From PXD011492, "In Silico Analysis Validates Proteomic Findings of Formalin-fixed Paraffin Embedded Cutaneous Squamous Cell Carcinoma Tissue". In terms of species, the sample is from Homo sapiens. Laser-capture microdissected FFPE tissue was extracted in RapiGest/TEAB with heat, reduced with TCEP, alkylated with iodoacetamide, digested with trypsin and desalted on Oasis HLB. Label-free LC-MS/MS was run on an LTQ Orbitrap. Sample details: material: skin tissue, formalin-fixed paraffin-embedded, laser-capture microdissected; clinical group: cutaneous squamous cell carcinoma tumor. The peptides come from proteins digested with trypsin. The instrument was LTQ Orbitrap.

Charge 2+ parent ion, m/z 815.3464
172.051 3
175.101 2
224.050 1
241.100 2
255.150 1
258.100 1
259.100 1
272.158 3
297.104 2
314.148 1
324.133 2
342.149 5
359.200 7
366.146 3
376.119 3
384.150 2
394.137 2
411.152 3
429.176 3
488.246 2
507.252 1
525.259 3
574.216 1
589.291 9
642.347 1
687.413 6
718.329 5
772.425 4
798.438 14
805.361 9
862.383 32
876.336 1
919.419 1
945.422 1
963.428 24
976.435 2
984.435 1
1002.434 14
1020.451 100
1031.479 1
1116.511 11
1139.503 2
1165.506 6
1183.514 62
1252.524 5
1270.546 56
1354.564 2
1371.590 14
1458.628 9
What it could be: unidentified
Neutral mass: 1628.678 Da